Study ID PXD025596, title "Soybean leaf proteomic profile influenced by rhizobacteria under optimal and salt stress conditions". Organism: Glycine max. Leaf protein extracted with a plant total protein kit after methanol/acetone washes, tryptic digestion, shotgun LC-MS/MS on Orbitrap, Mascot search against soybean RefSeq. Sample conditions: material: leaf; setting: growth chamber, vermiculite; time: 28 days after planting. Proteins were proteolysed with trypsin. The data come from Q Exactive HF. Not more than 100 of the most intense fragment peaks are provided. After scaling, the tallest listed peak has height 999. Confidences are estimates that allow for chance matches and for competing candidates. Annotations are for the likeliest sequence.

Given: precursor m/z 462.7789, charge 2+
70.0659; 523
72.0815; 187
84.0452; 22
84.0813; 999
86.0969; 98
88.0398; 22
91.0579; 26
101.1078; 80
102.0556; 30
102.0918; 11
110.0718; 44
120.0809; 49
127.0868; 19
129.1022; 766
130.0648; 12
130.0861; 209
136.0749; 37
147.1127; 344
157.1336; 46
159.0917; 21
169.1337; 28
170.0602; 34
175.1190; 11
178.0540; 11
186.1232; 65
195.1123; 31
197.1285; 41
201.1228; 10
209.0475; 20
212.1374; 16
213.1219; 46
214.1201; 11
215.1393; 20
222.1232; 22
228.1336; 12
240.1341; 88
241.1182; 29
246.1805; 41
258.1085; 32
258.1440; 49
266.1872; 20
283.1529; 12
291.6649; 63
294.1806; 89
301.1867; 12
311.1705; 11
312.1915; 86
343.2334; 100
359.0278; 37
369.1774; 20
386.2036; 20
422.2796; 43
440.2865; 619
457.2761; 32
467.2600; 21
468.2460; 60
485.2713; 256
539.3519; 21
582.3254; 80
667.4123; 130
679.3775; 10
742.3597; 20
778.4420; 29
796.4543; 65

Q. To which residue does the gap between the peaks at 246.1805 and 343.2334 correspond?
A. Between the peaks lies a gap of 97.0529, matching proline (P), for which the residue mass is 97.0528.

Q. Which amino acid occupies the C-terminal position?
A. Lysine (K).

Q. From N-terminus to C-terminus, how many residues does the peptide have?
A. It contains 9 residues.

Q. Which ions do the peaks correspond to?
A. y1 = 147.1127, y2 = 246.1805, y3 = 343.2334, y4 = 440.2865, y5 = 539.3519, y7 = 667.4123, y8 = 796.4543, b2 = 258.1440, b4 = 386.2036, b5 = 485.2713, b6 = 582.3254, b6++ = 291.6649, b7 = 679.3775, b8 = 778.4420, y1-H2O = 129.1022, y1-NH3 = 130.0861, b2-H2O = 240.1341, b2-NH3 = 241.1182, b4-NH3 = 369.1774, b5-H2O = 467.2600, b5-NH3 = 468.2460, b6-NH3++ = 283.1529, a1 = 101.1078, a5 = 457.2761, internal VP-CO = 169.1337, internal PP = 195.1123, internal VP = 197.1285, internal GAV = 228.1336, internal EGA = 258.1085, internal VPP = 294.1806, immonium P = 70.0659, immonium V = 72.0815, immonium E-H2O = 84.0452, immonium K-NH3 = 84.0813, immonium E = 102.0556

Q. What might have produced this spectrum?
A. KEGAVPPVK
Certainty: 99%

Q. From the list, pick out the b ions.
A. b2, b4, b5, b6, b7 and b8.

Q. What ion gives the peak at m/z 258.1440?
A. Peak m/z 258.1440 -> b2: the first 2 residues (KE), charge 1+.

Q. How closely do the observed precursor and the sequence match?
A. The m/z should be 462.7793 in theory, so the error is -0.8 ppm.